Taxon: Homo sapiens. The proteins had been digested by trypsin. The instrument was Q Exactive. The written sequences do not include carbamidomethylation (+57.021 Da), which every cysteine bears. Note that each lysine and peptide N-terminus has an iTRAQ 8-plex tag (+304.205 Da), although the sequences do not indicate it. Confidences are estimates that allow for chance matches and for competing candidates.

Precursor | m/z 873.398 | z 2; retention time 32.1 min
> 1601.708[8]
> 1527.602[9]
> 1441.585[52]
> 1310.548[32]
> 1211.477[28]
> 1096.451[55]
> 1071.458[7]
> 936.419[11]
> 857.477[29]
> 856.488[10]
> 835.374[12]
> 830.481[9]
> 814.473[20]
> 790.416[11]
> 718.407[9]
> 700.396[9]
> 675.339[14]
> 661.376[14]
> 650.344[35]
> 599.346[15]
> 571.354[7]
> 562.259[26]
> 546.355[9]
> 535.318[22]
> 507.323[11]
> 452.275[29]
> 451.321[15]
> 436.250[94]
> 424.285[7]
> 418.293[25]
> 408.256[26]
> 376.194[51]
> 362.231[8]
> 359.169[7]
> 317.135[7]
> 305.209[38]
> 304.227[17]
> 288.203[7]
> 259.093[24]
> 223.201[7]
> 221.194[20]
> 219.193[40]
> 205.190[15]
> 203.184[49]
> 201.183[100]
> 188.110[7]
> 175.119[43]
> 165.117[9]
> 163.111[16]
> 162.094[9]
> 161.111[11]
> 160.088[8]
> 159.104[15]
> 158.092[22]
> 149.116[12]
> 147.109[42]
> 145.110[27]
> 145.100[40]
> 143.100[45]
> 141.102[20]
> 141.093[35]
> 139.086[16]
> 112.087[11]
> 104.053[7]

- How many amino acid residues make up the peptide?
  13 residues long.

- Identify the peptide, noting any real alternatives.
  MVDCTCLGEGSGR
Assignment confidence: 0.99

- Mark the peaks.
  436.250,b1
1096.451,y10
376.194,y4
175.119,y1
650.344,b3
1310.548,y12
1211.477,y11
562.259,y6
408.256,a1
535.318,b2
158.092,y1-NH3
675.339,y7
835.374,y8
936.419,y9
112.087,imm. R-NH3
507.323,a2
359.169,y4-NH3
104.053,imm. M
1071.458,b6

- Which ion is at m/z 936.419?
  That peak, m/z 936.419, is y9: the last 9 residues (TCLGEGSGR), charge 1+.

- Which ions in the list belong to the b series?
  b1, b2, b3 and b6.